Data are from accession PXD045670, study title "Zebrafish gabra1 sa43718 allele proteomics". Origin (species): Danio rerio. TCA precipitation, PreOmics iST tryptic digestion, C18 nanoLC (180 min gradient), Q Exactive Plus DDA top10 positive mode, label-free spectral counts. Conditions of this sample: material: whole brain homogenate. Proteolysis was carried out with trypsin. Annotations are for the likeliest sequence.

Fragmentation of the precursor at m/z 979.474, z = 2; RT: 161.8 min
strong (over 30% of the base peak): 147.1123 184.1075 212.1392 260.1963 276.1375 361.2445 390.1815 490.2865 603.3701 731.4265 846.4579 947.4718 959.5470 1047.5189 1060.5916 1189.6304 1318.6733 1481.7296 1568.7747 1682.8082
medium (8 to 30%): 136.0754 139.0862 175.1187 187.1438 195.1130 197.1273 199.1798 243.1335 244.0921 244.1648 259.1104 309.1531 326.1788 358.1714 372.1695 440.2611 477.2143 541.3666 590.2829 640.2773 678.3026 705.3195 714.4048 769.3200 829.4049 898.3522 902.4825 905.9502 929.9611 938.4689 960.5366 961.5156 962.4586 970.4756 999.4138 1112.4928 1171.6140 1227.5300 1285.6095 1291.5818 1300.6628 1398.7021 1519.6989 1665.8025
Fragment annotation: 136.0754 [immonium Y], 147.1123 [y1], 212.1392 [b2-CH4SO], 243.1335 [internal-LE], 244.0921 [internal-DQ], 259.1104 [b2-NH3], 260.1963 [y2], 276.1375 [b2], 361.2445 [y3], 372.1695 [b3-H2O], 390.1815 [b3], 477.2143 [b4], 490.2865 [y4], 603.3701 [y5], 640.2773 [b5], 678.3026 [b11++], 705.3195 [b6-CH4SO], 714.4048 [y6-NH3], 731.4265 [y6], 769.3200 [b6], 846.4579 [y7], 898.3522 [b7], 905.9502 [y15++], 947.4718 [parent-CH4SO++], 959.5470 [y8], 970.4756 [parent-H2O++], 999.4138 [b8], 1060.5916 [y9], 1112.4928 [b9], 1171.6140 [y10-H2O], 1189.6304 [y10], 1227.5300 [b10], 1291.5818 [b11-CH4SO], 1300.6628 [y11-H2O], 1318.6733 [y11], 1481.7296 [y12], 1568.7747 [y13], 1665.8025 [y14-NH3], 1682.8082 [y14]
Putative IDs:
1) M[Oxidation]KNSYEETLDQLETLK (prob. 99%)
Chemical formula: C83H136N20O32S | Calculated mass: 1956.9350 Da | Share of listed intensity explained: 77% | Cleavages seen: 15 of 15 | Measured neutral mass: 1956.933 Da | Order not fixed by the main ion series: none